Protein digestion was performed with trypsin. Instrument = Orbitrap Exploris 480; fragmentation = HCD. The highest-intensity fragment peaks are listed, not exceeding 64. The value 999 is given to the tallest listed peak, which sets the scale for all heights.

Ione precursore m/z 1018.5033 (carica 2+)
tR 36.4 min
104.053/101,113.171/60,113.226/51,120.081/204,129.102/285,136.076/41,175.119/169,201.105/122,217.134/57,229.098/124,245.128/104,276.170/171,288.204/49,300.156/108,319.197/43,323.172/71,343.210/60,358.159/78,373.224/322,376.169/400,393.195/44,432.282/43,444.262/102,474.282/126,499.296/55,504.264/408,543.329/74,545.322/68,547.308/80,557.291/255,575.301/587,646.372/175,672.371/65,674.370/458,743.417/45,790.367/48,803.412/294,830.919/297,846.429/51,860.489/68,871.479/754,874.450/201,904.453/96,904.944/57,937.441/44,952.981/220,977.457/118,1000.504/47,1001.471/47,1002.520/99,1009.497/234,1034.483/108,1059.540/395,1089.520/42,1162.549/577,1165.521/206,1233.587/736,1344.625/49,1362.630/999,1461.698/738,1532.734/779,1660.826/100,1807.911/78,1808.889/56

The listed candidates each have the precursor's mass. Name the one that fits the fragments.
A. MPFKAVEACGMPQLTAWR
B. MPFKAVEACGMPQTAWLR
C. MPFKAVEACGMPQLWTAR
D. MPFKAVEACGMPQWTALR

B, which is MPFKAVEACGMPQTAWLR. How many b and y ions match? 25 for A, 28 for B, 25 for C and 26 for D.

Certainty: 0.99
Interpreted peaks: 104.053 = M immonium, 120.081 = F immonium, 175.119 = y1, 201.105 = a2, 217.134 = int. PF-CO, 229.098 = b2, 245.128 = int. PF, 276.170 = int. FK, 288.204 = y2, 300.156 = int. AVE, 358.159 = b3-H2O, 373.224 = int. PFK, 376.169 = b3, 444.262 = int. PFKA, 474.282 = y3, 504.264 = b4, 543.329 = int. PFKAV, 545.322 = y4, 547.308 = a5, 557.291 = b5-H2O, 575.301 = b5, 646.372 = y5, 672.371 = int. PFKAVE, 674.370 = b6, 803.412 = b7, 830.919 = y15^2+, 871.479 = y7, 874.450 = b8, 904.453 = y16^2+, 952.981 = y17^2+, 977.457 = b9, 1002.520 = y8, 1009.497 = precursor-H2O^2+, 1034.483 = b10, 1059.540 = y9, 1162.549 = y10, 1165.521 = b11, 1233.587 = y11, 1344.625 = y12-H2O, 1362.630 = y12, 1461.698 = y13, 1532.734 = y14, 1660.826 = y15, 1807.911 = y16